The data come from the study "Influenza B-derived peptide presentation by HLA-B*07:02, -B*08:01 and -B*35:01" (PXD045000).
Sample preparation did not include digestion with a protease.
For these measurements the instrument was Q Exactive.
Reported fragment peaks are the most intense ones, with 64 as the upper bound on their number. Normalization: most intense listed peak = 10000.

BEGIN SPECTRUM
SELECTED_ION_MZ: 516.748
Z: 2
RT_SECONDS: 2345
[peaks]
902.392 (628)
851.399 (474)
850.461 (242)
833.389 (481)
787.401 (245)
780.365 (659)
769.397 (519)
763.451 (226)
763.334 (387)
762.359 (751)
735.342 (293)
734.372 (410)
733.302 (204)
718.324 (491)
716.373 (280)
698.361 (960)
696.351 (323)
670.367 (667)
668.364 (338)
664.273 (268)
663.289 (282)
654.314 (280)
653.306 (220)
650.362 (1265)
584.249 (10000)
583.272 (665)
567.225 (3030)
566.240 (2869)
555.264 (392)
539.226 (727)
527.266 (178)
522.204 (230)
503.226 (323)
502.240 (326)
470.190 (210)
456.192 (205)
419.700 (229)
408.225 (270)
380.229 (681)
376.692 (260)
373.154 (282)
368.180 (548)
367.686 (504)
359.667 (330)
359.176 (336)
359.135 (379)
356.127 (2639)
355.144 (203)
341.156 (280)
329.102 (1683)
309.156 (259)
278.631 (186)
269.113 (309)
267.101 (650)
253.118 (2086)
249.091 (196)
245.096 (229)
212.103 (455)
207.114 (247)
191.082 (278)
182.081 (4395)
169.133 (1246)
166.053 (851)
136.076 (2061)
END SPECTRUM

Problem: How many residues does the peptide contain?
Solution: Number of residues: 9.

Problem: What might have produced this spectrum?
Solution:
- QPM[Oxidation]PNPVAY (confidence 99%)

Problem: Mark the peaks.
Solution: [(136.076, "Y immonium"), (182.081, "y1"), (212.103, "PN internal"), (245.096, "PM[Oxidation] internal"), (253.118, "y2"), (309.156, "b3-64"), (355.144, "b3-18"), (356.127, "b3-17"), (373.154, "b3"), (408.225, "PNPV internal"), (456.192, "PM[Oxidation]PN internal"), (566.240, "b5-18"), (567.225, "b5-17"), (584.249, "b5"), (663.289, "b6-18"), (664.273, "b6-17"), (716.373, "b7-64"), (762.359, "b7-18"), (780.365, "b7"), (851.399, "b8")]